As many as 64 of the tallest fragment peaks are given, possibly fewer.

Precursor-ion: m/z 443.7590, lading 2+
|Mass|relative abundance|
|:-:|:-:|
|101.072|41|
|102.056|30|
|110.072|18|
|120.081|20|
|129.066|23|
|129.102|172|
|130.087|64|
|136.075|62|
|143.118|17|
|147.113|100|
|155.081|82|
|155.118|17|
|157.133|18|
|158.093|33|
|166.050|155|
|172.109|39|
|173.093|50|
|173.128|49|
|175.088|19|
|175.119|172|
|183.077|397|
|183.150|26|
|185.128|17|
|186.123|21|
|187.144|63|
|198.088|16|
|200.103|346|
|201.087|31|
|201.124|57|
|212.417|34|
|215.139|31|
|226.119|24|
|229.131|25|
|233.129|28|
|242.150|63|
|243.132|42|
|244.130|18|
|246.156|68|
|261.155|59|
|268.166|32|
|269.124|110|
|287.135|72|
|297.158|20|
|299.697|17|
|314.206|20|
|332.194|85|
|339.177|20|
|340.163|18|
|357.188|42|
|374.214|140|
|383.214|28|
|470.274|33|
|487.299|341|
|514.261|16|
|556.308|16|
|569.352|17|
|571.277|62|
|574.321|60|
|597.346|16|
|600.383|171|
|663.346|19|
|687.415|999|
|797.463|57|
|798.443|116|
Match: AQSILQAR (confident)
Modified residues: none | Formula: C37H67N13O12 | Monoisotopic mass: 885.5032 Da | Share of listed intensity explained: 67% | Cleavages seen: 6 of 7 | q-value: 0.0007 | Source protein: Thioredoxin reductase (trxB, P80880) | Species: Bacillus subtilis | Stretches of unproven order: A1-Q2
What each peak is: imm Q 101.072 | y1-NH3 158.093 | a2 172.109 | internal SI-CO 173.128 | y1 175.119 | b2-NH3 183.077 | b2 200.103 | internal SI 201.124 | y2-NH3 229.131 | internal LQ 242.150 | y2 246.156 | b3-H2O 269.124 | b3 287.135 | internal SIL 314.206 | y3-NH3 357.188 | y3 374.214 | y4-NH3 470.274 | y4 487.299 | y5 600.383 | y6 687.415 | y7-H2O 797.463 | y7-NH3 798.443

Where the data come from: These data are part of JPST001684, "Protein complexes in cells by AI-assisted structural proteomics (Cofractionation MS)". Sample species: Bacillus subtilis subsp. subtilis str. 168. Sample details: strain: 168. The protein sample was treated with trypsin for digestion. The instrument was Q Exactive.